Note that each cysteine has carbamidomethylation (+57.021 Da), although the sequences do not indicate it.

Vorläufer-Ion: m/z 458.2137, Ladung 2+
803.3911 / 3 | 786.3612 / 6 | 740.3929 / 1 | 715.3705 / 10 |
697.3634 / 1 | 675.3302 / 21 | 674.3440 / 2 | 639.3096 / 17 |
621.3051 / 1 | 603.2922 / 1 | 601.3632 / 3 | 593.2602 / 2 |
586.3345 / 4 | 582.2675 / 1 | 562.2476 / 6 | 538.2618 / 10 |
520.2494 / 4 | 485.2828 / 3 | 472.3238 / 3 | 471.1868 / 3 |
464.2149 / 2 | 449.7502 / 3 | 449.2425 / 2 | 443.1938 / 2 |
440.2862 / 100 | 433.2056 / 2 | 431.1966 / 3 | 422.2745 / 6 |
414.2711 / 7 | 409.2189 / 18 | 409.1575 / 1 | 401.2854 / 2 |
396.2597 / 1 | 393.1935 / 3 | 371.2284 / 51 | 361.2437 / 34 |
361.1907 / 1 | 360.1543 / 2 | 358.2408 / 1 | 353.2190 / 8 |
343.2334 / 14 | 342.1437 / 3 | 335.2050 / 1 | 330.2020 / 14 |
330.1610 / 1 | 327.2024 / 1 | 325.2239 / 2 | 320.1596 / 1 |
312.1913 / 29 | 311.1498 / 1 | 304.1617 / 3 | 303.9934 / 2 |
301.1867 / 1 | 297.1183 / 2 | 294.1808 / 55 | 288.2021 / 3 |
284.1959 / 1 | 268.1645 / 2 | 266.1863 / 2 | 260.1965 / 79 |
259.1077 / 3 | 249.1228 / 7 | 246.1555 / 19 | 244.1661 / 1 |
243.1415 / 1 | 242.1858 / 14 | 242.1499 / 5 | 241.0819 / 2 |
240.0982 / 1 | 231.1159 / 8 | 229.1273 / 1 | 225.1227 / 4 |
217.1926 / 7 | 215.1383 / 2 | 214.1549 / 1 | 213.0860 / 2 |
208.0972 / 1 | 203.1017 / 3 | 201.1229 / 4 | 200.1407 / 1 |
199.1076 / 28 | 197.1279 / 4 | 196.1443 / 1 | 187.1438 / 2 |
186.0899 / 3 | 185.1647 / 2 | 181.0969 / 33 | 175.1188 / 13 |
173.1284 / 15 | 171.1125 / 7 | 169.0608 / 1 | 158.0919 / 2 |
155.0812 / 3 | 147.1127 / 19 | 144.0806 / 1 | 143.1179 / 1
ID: EFTEYAR (0.90)
Elemental formula: C41H58N10O14
Mass error: -0.6 ppm
Bonds covered: 5 of 6
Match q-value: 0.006
Source protein: Large ribosomal subunit protein mL45 (MRPL45, Q3T142)
Taxon: Bos taurus
Observed mass: 914.413 Da
Order taken from the database: E1-F2
Peak assignments:
158.0919 → y1-NH3+
175.1188 → y1+
229.1273 → y2-NH3+
246.1555 → y2+
249.1228 → a2+
259.1077 → b2-H2O+
311.1498 → y5-H2O++
320.1596 → y5++
360.1543 → b3-H2O+
409.2189 → y3+
520.2494 → y4-H2O+
538.2618 → y4+
621.3051 → y5-H2O+
639.3096 → y5+

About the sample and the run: The sample derives from Bos taurus. The sample: material: testes parenchyma. The protease here was trypsin. The peptide ions were fragmented by HCD; the mass spectrometer was Q Exactive.